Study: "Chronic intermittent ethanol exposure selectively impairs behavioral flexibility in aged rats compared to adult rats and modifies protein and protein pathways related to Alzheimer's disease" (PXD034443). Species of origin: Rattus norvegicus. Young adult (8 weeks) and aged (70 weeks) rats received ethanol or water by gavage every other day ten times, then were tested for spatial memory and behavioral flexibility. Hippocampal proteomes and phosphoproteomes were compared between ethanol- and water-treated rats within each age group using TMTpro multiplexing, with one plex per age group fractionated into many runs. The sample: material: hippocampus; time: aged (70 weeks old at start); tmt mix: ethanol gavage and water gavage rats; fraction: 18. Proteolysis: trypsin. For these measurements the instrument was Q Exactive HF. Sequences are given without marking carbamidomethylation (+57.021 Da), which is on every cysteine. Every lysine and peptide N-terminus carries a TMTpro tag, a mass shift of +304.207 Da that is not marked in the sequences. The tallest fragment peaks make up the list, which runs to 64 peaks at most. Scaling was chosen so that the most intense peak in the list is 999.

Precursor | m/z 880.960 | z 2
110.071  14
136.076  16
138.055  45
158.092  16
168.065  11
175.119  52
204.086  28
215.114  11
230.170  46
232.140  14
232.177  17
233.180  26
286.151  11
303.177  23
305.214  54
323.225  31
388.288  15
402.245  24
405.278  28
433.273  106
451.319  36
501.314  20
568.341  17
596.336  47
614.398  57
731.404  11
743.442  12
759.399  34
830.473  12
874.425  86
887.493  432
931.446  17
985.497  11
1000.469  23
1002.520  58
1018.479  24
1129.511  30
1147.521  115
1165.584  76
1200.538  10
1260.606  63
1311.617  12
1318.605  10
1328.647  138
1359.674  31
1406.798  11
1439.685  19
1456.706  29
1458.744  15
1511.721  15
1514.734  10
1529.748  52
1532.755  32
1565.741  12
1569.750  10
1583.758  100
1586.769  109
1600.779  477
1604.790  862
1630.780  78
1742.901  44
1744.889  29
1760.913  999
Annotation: 175.119 is y1 +R, 232.140 is y2 +G, 303.177 is y3 +A, 402.245 is y4 +V, 501.314 is y5 +V, 614.398 is y6 +I, 743.442 is y7 +E, 830.473 is y8 +S, 887.493 is y9 +G, 1002.520 is y10 +D, 1165.584 is y11 +Y, 1328.647 is y12 +Y, 433.273 is b1 +Q, 596.336 is b2 +Y, 759.399 is b3 +Y, 874.425 is b4 +D, 931.446 is b5 +G, 1018.479 is b6 +S, 1147.521 is b7 +E, 1260.606 is b8 +I, 1359.674 is b9 +V, 1458.744 is b10 +V, 158.092 is y1-NH3, 215.114 is y2-NH3, 286.151 is y3-NH3, 985.497 is y10-NH3, 1311.617 is y12-NH3, 1000.469 is b6-H2O, 1129.511 is b7-H2O, 405.278 is a1, 568.341 is a2, 731.404 is a3, 1760.913 is p, 136.076 is immonium Y, 305.214 is tag ion
Best match: QYYDGSEIVVAGR [0.99]
Modifications: only the fixed ones
Protein match: Inter-alpha-trypsin inhibitor heavy chain H1 (Itih1, B2RYM3)
Location: 496-508